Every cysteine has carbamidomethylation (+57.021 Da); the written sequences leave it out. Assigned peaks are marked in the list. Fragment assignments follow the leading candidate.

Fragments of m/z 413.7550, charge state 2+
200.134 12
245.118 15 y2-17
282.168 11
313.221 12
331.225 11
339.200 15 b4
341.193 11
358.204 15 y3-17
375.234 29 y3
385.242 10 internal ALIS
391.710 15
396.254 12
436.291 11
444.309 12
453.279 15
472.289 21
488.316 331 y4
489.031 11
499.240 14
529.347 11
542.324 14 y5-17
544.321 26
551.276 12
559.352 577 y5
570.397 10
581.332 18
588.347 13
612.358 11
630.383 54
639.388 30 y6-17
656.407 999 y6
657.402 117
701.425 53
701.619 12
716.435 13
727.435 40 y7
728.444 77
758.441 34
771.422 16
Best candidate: VAPALISR (prob. 99%)
Modified residues: none
Calculated monoisotopic mass: 825.5072 Da
Precursor mass error: -14.2 ppm
Bond coverage: 5 of 7
Protein's organism: Periconia digitata
Measured neutral mass: 825.495 Da
Residues the ladder does not order: I6-R8

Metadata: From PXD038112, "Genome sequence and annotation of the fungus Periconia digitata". Sample: Periconia digitata. Experimental condition: strain: Y3 (CNCM I-4278); material: mycelium. Proteins were digested with trypsin. Measured on timsTOF Pro.